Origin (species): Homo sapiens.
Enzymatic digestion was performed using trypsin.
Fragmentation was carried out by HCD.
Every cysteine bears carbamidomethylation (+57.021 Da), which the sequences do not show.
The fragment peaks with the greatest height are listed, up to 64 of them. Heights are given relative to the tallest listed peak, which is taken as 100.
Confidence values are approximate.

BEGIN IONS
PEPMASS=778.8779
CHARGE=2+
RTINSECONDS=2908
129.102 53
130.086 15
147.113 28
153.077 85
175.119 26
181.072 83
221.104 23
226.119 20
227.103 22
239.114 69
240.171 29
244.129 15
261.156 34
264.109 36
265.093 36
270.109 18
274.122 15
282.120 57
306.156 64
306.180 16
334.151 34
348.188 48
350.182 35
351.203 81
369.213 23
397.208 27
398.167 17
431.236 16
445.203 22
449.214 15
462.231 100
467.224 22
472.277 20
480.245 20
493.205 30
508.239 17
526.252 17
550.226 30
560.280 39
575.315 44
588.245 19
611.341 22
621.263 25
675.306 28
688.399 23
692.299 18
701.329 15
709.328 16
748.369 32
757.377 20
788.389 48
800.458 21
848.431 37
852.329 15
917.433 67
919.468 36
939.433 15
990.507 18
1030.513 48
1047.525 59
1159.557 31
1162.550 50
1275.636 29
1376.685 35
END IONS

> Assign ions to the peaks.
147.11 (y1) | 261.16 (y2) | 348.19 (y3) | 462.23 (y4) | 575.32 (y5) | 688.40 (y6) | 848.43 (y7) | 919.47 (y8) | 990.51 (y9) | 1047.53 (y10) | 1162.55 (y11) | 1275.64 (y12) | 1376.69 (y13) | 181.07 (b1) | 282.12 (b2) | 709.33 (b7) | 129.10 (y1-H2O) | 130.09 (y1-NH3) | 244.13 (y2-NH3) | 445.20 (y4-NH3) | 264.11 (b2-H2O) | 153.08 (a1) | 274.12 (internal-CL)

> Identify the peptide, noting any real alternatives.
- [+43.0058]-HTLDGAACLLNSNK	99%